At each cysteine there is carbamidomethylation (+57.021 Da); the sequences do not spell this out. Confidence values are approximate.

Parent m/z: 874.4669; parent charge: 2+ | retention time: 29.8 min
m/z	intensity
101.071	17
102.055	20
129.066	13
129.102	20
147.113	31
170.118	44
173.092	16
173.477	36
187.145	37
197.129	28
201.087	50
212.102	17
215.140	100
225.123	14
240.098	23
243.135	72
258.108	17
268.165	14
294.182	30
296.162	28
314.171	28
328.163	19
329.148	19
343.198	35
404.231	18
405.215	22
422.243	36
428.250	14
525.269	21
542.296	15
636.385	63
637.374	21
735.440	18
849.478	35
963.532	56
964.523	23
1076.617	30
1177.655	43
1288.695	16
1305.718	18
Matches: {"ELAEQTLNNVK(hib)QFK": "90%"}
Theoretical neutral mass: 1746.9152 Da; Precursor mass error: +2.3 ppm; Intensity explained: 73%; Backbone bonds with an ion: 11 of 13; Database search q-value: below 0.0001; From protein: ATP-dependent RNA helicase DDX1 (Ddx1, Q91VR5); Location: 297-310; Measured neutral mass: 1746.919 Da; Order taken from the database: E1-L2, V10-K11
Identified fragments: 101.071 = imm(Q), 102.055 = a1, 129.102 = y1-H2O, 147.113 = y1, 173.092 = internal-AE-CO, 201.087 = internal-AE, 215.140 = a2, 225.123 = b2-H2O, 240.098 = internal-EQ-H2O, 243.135 = b2, 258.108 = internal-EQ, 294.182 = y2, 296.162 = b3-H2O, 314.171 = b3, 328.163 = internal-NNV, 329.148 = internal-AEQ, 343.198 = internal-K(hib)Q, 404.231 = y3-H2O, 405.215 = y3-NH3, 422.243 = y3, 428.250 = internal-NVK(hib), 542.296 = internal-NNVK(hib), 735.440 = y5, 849.478 = y6, 963.532 = y7, 1076.617 = y8, 1177.655 = y9, 1288.695 = y10-NH3, 1305.718 = y10

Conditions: Sample from Mus musculus. The proteins had been digested by trypsin. Acquisition details: instrument Q Exactive Plus, fragmentation HCD.